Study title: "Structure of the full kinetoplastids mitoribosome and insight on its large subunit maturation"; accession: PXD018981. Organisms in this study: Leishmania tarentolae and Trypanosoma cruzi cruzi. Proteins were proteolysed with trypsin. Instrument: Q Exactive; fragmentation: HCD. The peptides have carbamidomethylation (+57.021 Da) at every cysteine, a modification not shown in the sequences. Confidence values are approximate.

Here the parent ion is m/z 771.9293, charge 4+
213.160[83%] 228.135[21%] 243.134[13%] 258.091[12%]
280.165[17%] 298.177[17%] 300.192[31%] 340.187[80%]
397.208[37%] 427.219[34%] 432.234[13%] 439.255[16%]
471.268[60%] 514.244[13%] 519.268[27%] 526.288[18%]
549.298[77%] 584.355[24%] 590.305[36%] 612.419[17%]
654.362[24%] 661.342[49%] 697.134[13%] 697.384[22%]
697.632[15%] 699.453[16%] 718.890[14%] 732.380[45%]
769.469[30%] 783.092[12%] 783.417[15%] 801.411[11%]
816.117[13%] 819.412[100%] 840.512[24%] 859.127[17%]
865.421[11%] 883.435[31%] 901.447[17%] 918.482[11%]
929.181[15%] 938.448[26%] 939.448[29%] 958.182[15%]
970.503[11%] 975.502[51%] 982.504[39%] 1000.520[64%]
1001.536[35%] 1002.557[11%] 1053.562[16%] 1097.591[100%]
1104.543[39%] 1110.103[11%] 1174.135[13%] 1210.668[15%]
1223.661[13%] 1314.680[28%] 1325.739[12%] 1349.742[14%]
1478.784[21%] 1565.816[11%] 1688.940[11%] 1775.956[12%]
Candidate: VLSPLEVQLDVGRLEEPLPCAGKIPAQR, very strong
Mods: only the fixed ones
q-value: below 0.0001
Neutral mass: 3083.688 Da
Residues whose order the peaks leave open: V1-L2, P4-L5, D10-L14, P19-C20, G22-K23, P25-R28
Assignments: b2 213.160, LSP-H2O internal 280.165, LSP internal 298.177, b3 300.192, PLE internal 340.187, SPLE internal 427.219, PLEV internal 439.255, y4 471.268, PCAGK internal 514.244, y10(2+) 549.298, y5 584.355, y12(2+) 654.362, y25(4+) 697.134, y25(4+)+i 697.384, y25(4+)+2i 697.632, y13(2+) 718.890, y7 769.469, y21(3+) 783.092, y14(2+) 783.417, y22(3+) 816.117, y8 840.512, y23(3+) 859.127, y25(3+) 929.181, y26(3+) 958.182, y19(2+) 1053.562, y10 1097.591, y20(2+) 1110.103, y21(2+) 1174.135, y11 1210.668, y22(2+) 1223.661, y14 1565.816